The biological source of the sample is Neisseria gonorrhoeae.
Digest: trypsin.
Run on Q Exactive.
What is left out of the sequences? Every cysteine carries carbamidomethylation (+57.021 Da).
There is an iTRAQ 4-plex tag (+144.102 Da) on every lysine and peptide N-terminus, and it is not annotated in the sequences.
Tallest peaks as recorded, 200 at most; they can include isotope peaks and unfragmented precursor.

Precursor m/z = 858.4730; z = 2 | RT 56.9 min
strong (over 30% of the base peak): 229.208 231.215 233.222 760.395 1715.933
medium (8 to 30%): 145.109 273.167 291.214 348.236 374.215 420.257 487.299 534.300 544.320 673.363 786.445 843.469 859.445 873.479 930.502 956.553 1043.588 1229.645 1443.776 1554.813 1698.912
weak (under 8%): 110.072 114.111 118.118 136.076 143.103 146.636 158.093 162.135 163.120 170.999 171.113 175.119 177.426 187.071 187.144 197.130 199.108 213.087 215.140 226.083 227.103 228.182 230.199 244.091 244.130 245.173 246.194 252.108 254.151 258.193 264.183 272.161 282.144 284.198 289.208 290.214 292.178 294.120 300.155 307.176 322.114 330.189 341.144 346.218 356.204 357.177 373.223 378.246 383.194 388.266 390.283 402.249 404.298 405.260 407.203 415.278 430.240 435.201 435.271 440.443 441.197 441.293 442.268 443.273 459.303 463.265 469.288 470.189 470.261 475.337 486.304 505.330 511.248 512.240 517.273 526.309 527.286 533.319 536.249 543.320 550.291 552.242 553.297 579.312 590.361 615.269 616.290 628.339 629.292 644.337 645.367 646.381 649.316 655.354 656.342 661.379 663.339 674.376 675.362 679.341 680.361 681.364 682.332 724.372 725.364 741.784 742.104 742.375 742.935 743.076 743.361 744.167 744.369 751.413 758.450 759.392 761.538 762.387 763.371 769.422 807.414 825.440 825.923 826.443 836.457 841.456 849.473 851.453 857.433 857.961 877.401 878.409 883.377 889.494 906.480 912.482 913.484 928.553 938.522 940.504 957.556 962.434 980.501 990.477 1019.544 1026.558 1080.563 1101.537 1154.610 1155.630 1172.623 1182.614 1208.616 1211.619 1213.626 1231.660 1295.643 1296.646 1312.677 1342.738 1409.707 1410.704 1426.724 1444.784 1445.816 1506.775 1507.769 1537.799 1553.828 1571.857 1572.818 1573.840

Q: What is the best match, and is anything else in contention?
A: QTLGELGLPENEK - 99%

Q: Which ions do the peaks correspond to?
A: y5 760.395; p 1715.933; y1 291.214; b5 673.363; b7 843.469; tag ion 145.109; y7 930.502; b1 273.167; y3 534.300; y10 1229.645; y8 1043.588; b2 374.215; b6 786.445; b8 956.553; b4 544.320; y12 1443.776; b3 487.299; y6 873.479; y2 420.257; y11 1342.738; reporter 114.111; y5-NH3 743.361; a5 645.367; a3 459.303; a1 245.173; y9 1172.623; y2-H2O 402.249; y4 663.339; p-H2O++ 849.473; b2-H2O 356.204; int. PENE 470.189; a8 928.553; int. PEN 341.144; b3-H2O 469.288; b5-NH3 656.342; a2 346.218; y3-NH3 517.273; int. LGE 300.155; int. GELG 357.177; y7-H2O 912.482; int. PE 227.103; y9-H2O 1154.610; y8-NH3 1026.558; b6-NH3 769.422; int. TLG 272.161; a6 758.450; b5-H2O 655.354; int. TL-CO 187.144; int. TL 215.140; int. EN 244.091; int. GE 187.071; b4-H2O 526.309; y7-H2O isotope 913.484; int. TLG-H2O 254.151; int. PE-CO 199.108; int. LGE-H2O 282.144; int. LG 171.113; int. LGL 284.198; int. TL-H2O 197.130; int. EN-H2O 226.083; y5-NH3 isotope 744.369; y12 isotope 1444.784; b8 isotope 957.556

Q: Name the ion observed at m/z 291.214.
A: m/z 291.214 represents y1, namely the last residue (K), charge 1+.

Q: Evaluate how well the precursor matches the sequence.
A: Taking 858.4745 as the calculated m/z, the error equals -1.8 ppm.